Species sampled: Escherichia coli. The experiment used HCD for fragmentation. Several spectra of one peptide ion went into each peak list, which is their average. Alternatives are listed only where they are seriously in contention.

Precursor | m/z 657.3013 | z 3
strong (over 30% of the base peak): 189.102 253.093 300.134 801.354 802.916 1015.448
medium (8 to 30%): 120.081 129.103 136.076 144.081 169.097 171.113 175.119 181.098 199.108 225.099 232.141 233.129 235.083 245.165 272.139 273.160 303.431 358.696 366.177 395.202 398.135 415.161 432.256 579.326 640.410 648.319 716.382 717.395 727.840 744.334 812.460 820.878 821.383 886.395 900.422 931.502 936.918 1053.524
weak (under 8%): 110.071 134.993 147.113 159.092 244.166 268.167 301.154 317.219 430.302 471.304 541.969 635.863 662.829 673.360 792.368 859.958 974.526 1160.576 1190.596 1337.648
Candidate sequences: {"PTMGEMYNDSKHFSIGR": 0.99}
Calculated mass: 1968.8822 Da; Share of listed intensity explained: 29%
What each peak is: 110.07 imm. H, 120.08 imm. F, 136.08 imm. Y, 171.11 a2, 175.12 y1, 181.10 b2-H2O, 199.11 b2, 232.14 y2, 358.70 y6^2+, 432.26 y4, 579.33 y5, 716.38 y6, 717.40 y6 M+1, 727.84 y12^2+, 792.37 y13^2+, 820.88 y14^2+, 821.38 y14^2+ M+1, 886.40 y15^2+, 931.50 y8, 936.92 y16^2+, 1160.58 y10